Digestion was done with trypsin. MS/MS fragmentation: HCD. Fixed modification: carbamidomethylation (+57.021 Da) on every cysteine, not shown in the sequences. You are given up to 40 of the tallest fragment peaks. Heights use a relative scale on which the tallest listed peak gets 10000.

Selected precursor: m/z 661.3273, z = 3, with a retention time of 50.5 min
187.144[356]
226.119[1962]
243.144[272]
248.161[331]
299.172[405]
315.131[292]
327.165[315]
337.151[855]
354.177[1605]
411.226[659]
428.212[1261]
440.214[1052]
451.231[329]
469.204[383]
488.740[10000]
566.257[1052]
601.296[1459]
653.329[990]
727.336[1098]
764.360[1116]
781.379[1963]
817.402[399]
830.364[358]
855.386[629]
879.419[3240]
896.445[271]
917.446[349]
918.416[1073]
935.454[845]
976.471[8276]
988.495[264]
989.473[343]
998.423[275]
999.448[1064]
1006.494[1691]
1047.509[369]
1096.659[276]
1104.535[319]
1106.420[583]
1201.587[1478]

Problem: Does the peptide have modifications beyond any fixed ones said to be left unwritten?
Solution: Yes, it is modified: deamidation on Q4.

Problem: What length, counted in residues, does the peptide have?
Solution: Residues: 18.

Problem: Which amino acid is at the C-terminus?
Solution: Lysine (K)

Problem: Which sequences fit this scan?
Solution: IGQQ(deam)PQQPGAPPQQDYTK (good); IGQ(deam)QPQQPGAPPQQDYTK (speculative)
The peaks do not settle the modification site.

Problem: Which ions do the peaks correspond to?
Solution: 226.119: internal PQ, 248.161: y2+, 299.172: b3+, 315.131: internal GQQ(deam), 354.177: internal PQQ, 411.226: y3+, 428.212: b4+, 440.214: y7++, 451.231: internal PQQP, 469.204: internal PQQD, 488.740: y8++, 566.257: internal PPQQD, 601.296: y11++, 653.329: b6+, 764.360: b7-NH3+, 781.379: b7+, 879.419: y7+, 917.446: b9-H2O+, 935.454: b9+, 976.471: y8+, 988.495: b10-H2O+, 989.473: b10-NH3+, 1006.494: b10+, 1047.509: y9+, 1104.535: y10+, 1201.587: y11+

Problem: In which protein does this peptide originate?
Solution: Far upstream element-binding protein 2 (KHSRP, Q92945), residues 629 to 646.

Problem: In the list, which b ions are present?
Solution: b3, b4, b6, b7, b9 and b10.

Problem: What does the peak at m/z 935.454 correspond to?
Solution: Ion b9+ is the peak at m/z 935.454: the first 9 residues (IGQQPQQPG), charge 1+.